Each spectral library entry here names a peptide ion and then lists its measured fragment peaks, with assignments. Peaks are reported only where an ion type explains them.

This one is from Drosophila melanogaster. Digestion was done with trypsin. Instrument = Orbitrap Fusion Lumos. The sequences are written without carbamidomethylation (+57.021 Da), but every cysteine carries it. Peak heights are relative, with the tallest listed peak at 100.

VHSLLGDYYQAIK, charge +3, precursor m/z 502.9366
129.102, 9% "y1-H2O"
130.085, 11% "y1-NH3"
136.075, 100% "imm Y"
147.112, 27% "y1"
237.135, 23% "b2"
306.155, 12% "b3-H2O"
324.164, 18% "b3"
331.229, 22% "y3"
363.168, 14% "internal YQA"
419.240, 31% "b4-H2O"
437.248, 40% "b4"
442.263, 21% "y4-NH3"
459.292, 39% "y4"
550.335, 27% "b5"
622.358, 94% "y5"
785.415, 43% "y6"
885.446, 35% "b8"
900.453, 21% "y7"
957.463, 24% "y8"
Assignment confidence: 99%

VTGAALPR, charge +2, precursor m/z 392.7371
86.095, 2% "imm L/I"
159.075, 3% "internal TG"
173.127, 20% "a2"
175.117, 3% "y1"
183.111, 2% "b2-H2O"
200.100, 2% "internal GAA"
201.121, 7% "b2"
230.111, 2% "internal TGA"
240.133, 4% "b3-H2O"
255.144, 11% "y2-NH3"
272.170, 7% "y2"
385.253, 7% "y3"
456.290, 18% "y4"
527.328, 11% "y5"
584.349, 100% "y6"
667.384, 4% "y7-H2O"
685.395, 48% "y7"
Assignment confidence: 99%

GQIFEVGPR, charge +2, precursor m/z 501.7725
120.080, 4% "imm F"
169.059, 14% "b2-NH3"
186.087, 44% "b2"
329.193, 15% "y3"
428.259, 18% "y4"
557.302, 24% "y5"
704.372, 100% "y6"
817.453, 97% "y7"
Assignment confidence: 99%